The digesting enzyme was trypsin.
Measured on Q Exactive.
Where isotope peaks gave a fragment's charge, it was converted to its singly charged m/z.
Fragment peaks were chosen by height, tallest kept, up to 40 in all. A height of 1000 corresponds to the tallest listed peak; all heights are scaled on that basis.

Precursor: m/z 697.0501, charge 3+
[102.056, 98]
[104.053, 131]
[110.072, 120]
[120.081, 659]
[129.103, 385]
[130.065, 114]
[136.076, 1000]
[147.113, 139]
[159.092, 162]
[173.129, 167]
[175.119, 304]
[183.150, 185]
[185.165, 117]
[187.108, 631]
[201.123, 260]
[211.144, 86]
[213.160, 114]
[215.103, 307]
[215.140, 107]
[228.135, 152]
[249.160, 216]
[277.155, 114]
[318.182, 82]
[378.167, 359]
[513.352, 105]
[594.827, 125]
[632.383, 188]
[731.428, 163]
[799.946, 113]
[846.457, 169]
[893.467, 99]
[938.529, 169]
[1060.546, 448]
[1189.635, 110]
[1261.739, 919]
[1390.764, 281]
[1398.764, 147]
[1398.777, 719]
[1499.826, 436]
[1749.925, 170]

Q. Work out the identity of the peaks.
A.
* 136.076 = imm Y
* 1398.777 = y12
* 187.108 = a2
* 1060.546 = y9
* 1499.826 = y13
* 378.167 = b3
* 215.103 = b2
* 175.119 = y1
* 201.123 = VT internal
* 249.160 = YI-CO internal
* 183.150 = PL-CO internal
* 846.457 = y7
* 173.129 = VT-CO internal
* 731.428 = y6
* 104.053 = imm M
* 594.827 = y10(2+)
* 185.165 = IV-CO internal
* 213.160 = IV internal
* 277.155 = YI internal
* 799.946 = y14(2+)
* 211.144 = PL internal

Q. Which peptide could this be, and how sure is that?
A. DVYIVTPLKDVDMNVVLR (99%)

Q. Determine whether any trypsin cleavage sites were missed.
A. The chain stayed uncut after K9, which makes 1.